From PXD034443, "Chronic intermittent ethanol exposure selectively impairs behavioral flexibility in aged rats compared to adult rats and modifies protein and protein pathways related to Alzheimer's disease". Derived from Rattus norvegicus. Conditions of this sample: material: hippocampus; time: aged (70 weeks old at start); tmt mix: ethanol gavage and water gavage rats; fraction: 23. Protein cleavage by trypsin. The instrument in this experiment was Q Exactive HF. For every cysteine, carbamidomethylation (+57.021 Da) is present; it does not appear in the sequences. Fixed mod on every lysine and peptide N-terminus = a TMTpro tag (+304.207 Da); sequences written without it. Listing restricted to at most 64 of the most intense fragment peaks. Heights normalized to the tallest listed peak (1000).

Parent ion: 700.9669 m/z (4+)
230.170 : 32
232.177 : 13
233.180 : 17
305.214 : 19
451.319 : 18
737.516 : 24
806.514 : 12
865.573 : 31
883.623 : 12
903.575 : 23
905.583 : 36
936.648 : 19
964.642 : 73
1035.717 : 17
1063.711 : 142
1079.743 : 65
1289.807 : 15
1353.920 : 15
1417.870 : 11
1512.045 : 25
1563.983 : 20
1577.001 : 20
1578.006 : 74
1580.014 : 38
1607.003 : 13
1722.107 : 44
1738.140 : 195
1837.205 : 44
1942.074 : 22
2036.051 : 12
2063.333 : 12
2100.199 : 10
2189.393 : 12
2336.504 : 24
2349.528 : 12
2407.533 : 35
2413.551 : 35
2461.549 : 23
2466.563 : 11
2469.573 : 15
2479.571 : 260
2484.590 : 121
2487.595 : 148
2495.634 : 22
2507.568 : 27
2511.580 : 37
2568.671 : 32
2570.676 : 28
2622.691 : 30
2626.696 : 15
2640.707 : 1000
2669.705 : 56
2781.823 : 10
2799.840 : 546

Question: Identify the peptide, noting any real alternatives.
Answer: KQVVPEKPVKK
Estimated confidence: 99%

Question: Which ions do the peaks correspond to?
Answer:
y7: 1738.140
b4: 1063.711
b3: 964.642
y4: 1079.743
y8: 1837.205
b7: 1722.107
b2: 865.573
y5: 1512.045
b1: 737.516
a3: 936.648
cleaved tag: 305.214
y1: 451.319
a4: 1035.717
b6: 1289.807
y2: 883.623

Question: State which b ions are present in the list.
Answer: b1, b2, b3, b4, b6 and b7.